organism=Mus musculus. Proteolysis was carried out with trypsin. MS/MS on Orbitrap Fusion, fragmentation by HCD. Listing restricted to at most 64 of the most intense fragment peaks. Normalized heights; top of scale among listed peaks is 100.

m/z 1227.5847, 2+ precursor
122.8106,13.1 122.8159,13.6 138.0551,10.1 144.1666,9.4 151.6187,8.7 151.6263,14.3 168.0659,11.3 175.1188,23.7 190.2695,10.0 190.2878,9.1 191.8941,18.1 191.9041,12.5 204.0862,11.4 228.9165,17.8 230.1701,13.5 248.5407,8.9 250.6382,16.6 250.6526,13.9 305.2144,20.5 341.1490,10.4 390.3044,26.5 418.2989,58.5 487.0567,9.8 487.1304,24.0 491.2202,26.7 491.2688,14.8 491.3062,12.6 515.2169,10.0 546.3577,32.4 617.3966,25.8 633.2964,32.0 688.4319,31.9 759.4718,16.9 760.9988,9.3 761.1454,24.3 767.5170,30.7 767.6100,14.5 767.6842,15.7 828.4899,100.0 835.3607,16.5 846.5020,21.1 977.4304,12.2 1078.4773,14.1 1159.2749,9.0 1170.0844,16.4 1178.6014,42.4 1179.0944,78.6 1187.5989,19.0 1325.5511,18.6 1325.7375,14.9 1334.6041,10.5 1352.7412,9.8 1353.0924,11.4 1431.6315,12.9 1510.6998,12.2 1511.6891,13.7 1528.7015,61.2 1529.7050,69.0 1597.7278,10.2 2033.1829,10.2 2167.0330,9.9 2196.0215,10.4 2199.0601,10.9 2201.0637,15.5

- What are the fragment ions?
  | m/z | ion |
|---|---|
| 175.1188 | y1 +R |
| 633.2964 | y6 |
| 835.3607 | y8 +SD |
| 977.4304 | y10 +AA |
| 1078.4773 | y11 +T |
| 1334.6041 | y14 +ANA |
| 1528.7015 | y16 +PP |
| 418.2989 | b1 +[TMTpro]-I |
| 546.3577 | b2 +Q |
| 617.3966 | b3 +A |
| 688.4319 | b4 +A |
| 759.4718 | b5 +A |
| 515.2169 | y5-NH3 |
| 1510.6998 | y16-H2O |
| 1597.7278 | y17-H3PO4 |
| 828.4899 | b6-H3PO4 |
| 390.3044 | a1 |
| 1178.6014 | parent-H3PO4 2+ |
| 305.2144 | cleaved tag |
| 1179.0944 | parent-H3PO4 2+ isotope |
| 1529.7050 | y16 isotope |

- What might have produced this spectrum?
  1. [TMTpro]-IQAAAS[Phospho]PPANATAASDTNAGDR | very strong, 99%

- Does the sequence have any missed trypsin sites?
  Count: 0.